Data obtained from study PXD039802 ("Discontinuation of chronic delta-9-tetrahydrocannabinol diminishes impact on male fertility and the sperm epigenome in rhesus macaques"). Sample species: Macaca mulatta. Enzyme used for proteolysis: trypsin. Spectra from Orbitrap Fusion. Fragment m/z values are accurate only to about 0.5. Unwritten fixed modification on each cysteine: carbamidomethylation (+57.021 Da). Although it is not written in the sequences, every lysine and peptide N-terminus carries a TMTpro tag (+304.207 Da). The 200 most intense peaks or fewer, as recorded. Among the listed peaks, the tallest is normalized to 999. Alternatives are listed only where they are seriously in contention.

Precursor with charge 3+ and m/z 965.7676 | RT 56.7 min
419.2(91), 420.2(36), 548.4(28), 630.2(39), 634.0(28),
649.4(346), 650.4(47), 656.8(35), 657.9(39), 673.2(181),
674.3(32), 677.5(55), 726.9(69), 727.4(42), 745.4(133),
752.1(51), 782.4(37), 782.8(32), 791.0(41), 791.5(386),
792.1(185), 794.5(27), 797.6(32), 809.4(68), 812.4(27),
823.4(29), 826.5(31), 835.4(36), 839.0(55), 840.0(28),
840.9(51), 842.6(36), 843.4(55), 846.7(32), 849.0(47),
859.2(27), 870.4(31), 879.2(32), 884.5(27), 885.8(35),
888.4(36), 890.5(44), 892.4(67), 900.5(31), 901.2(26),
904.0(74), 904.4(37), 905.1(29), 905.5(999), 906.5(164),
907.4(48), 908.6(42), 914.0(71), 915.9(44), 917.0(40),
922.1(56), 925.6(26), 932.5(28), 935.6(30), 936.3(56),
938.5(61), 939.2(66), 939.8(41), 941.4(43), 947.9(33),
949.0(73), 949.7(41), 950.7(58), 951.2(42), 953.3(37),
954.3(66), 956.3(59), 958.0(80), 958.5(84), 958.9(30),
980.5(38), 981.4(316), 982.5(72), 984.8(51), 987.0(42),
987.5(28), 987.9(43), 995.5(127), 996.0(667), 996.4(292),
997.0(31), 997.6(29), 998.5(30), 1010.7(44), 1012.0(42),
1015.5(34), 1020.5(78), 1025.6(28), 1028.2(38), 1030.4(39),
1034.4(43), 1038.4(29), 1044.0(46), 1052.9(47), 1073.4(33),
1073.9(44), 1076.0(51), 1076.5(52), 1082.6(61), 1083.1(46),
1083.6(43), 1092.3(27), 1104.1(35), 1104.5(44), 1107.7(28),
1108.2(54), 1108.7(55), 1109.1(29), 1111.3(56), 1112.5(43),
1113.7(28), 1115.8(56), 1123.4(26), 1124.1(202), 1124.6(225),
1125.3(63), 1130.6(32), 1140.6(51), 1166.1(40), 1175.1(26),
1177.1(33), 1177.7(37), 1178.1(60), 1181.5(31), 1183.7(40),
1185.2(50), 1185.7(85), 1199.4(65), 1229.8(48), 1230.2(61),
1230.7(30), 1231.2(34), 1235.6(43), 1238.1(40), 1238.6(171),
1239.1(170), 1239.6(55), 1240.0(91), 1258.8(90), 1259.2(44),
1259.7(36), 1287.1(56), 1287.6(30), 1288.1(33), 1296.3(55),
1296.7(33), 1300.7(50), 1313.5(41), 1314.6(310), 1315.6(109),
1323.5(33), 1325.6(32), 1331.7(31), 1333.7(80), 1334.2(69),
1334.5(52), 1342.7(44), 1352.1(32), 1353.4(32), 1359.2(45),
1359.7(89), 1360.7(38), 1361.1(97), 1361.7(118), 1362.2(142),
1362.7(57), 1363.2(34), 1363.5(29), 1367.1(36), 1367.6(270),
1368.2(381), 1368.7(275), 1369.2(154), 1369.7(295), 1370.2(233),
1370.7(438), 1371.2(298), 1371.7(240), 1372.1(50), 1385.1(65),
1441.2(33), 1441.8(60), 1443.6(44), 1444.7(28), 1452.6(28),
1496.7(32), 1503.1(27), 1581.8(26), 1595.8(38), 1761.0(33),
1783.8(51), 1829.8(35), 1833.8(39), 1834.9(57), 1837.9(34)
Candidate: DNDCGDMSDEKDCPTQPFR
Probability: 99%
Formula: C105[13C]14H185N29[15N]4O44S3 | Precursor error: +1.5 ppm | Share of listed intensity explained: 29% | Backbone bonds with an ion: 12 of 18 | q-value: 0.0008 | Order not shown by the fragments: N2-D3, G5-D6, S8-D9, P14-Q16, P17-F18
Annotated peaks:
419.2 y3
649.4 b3
650.4 b3 isotope
745.4 y6
791.5 y10^2+
809.4 b4
905.5 y7
906.5 y7 isotope
958.0 y13^2+
981.4 b6
982.5 b6 isotope
996.0 b12^2+
1020.5 y8
1124.1 y16^2+
1238.6 y18^2+
1314.6 b9
1315.6 b9 isotope
1361.1 b18^2+
1443.6 b10
1444.7 b10 isotope
1581.8 y10
1783.8 y12